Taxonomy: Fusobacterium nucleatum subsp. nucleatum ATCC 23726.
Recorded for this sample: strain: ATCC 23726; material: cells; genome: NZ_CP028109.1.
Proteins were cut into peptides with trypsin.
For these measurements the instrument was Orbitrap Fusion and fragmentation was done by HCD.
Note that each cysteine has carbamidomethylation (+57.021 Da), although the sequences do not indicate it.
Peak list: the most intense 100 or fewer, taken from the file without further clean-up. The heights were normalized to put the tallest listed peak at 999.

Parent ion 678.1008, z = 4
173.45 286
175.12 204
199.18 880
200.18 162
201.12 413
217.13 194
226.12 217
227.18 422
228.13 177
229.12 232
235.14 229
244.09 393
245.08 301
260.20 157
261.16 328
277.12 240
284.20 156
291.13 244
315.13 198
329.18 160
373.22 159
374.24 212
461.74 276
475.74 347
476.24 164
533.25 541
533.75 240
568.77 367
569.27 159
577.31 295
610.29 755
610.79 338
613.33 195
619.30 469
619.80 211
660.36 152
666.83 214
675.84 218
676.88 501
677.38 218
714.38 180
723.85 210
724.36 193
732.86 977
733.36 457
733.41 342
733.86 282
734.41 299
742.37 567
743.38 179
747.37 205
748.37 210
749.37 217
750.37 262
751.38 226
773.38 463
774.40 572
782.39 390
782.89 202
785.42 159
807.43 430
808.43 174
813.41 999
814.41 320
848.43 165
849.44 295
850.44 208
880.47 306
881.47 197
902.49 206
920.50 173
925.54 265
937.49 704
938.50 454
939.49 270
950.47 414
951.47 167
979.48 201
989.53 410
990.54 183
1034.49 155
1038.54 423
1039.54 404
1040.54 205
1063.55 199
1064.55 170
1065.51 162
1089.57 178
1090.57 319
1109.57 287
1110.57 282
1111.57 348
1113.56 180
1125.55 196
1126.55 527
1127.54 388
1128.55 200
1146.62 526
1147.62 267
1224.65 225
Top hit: DIIRDEAHDATLNVPFKGDIDLNK, probability 0.99
Modifications: none | Chemical formula: C118H189N33O40 | Calculated monoisotopic mass: 2708.3770 Da | Intensity explained: 52% | Cleavages seen: 15 of 23 | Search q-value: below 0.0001 | Source protein: Tyrosine phenol-lyase (tpl, Q8RHM6)
Fragment matches: 199.18 = int(II-CO), 200.18 = int(II-CO) iso1, 201.12 = a2, 227.18 = int(II), 228.13 = int(LN), 229.12 = b2, 245.08 = int(DE), 261.16 = y2, 329.18 = int(TLN), 373.22 = int(PFK), 374.24 = y3, 475.74 = b8²⁺, 476.24 = b8²⁺ iso1, 533.25 = b9²⁺, 533.75 = b9²⁺ iso1, 568.77 = b10²⁺, 569.27 = b10²⁺ iso1, 610.29 = b11-H2O²⁺, 610.79 = b11-H2O²⁺ iso1, 613.33 = b5, 619.30 = b11²⁺, 619.80 = b11²⁺ iso1, 666.83 = b12-H2O²⁺, 675.84 = b12²⁺, 714.38 = a6, 723.85 = b13-H2O²⁺, 724.36 = b13-H2O²⁺ iso1, 732.86 = b13²⁺, 733.36 = b13²⁺ iso1, 733.86 = b13²⁺ iso2, 742.37 = b6, 743.38 = b6 iso1, 773.38 = b14-H2O²⁺, 774.40 = y7, 782.39 = b14²⁺, 782.89 = b14²⁺ iso1, 785.42 = a7, 813.41 = b7, 814.41 = b7 iso1, 880.47 = y16²⁺, 902.49 = y8, 950.47 = b8, 951.47 = b8 iso1, 1065.51 = b9, 1146.62 = y10, 1147.62 = y10 iso1